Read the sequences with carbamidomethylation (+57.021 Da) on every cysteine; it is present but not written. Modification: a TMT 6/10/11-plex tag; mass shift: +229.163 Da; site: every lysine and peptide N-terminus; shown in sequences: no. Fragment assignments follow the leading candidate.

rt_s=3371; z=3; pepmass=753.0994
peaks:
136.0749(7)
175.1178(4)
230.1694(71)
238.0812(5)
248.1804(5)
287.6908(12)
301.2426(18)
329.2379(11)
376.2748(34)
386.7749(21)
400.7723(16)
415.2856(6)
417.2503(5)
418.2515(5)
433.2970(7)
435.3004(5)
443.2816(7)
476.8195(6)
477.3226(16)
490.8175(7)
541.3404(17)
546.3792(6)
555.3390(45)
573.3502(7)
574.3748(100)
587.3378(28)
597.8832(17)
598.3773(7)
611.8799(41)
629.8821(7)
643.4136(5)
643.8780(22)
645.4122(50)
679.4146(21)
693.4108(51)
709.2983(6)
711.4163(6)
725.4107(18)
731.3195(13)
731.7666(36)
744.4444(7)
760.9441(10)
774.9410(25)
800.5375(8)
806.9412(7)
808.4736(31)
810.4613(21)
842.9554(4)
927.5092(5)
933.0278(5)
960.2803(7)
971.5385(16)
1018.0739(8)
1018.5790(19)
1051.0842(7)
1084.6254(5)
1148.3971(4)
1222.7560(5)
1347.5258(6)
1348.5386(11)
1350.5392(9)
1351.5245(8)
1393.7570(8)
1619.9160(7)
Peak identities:
376.27 → y1
477.32 → y2
574.37 → y3
287.69 → y3++
645.41 → y4
808.47 → y5
971.54 → y6
1084.63 → y7
329.24 → b1
443.28 → b2
800.54 → b3
400.77 → b3++
587.34 → b6++
643.88 → b7++
725.41 → b8++
806.94 → b9++
1393.76 → y10-CH4SO
1222.76 → b7-CH4SO
1619.92 → b10-CH4SO
301.24 → a1
415.29 → a2
731.77 → precursor-CH4SO+++
136.07 → Imm-Y
230.17 → cleaved tag
Candidates, best first:
1) VNKPM(+15.99)ELYYAPTK	firm, 99%
Chemical formula: C96[13C]12H172N19[15N]3O27S | Precursor mass error: -1.5 ppm | Matched intensity: 53% | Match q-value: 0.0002 | Neutral mass: 2256.276 Da | Order not fixed by the main ion series: P4-E6

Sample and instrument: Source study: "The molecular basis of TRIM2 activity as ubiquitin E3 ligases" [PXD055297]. Species listed for the study: Homo sapiens and Mus musculus. Experimental condition: method: TMT isobaric labelling, high pH reversed-phase fractionation, nanoLC-MS/MS DDA; fraction: fraction 7. Peptides were produced with trypsin as the protease. The peptide ions were fragmented by HCD.